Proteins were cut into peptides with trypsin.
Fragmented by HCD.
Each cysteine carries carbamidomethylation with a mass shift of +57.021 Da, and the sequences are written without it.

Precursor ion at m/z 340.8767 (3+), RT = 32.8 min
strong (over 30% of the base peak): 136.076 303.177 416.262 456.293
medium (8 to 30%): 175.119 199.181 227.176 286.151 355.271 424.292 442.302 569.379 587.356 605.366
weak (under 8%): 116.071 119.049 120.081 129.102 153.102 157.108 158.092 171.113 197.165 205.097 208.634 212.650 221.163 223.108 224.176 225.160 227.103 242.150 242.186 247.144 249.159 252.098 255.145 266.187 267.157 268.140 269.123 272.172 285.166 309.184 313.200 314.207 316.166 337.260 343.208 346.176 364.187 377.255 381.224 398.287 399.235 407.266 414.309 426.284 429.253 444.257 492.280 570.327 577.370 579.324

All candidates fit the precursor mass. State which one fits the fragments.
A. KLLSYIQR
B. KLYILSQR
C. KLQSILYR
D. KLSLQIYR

Which one? A, KLLSYIQR.

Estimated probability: 99%
Fragment ions:
136.076	Imm-Y
157.108	y1-H2O
158.092	y1-NH3
175.119	y1
199.181	int(LL-CO)
208.634	y3++
212.650	b4-H2O++
224.176	b2-H2O
225.160	b2-NH3
227.176	int(LL)
242.150	int(IQ)
242.186	b2
285.166	y2-H2O
286.151	y2-NH3
303.177	y2
314.207	int(LLS)
337.260	b3-H2O
346.176	int(LSY-H2O)
355.271	b3
364.187	int(LSY)
399.235	y3-NH3
414.309	a4
416.262	y3
424.292	b4-H2O
442.302	b4
577.370	a5
579.324	y4
587.356	b5-H2O
605.366	b5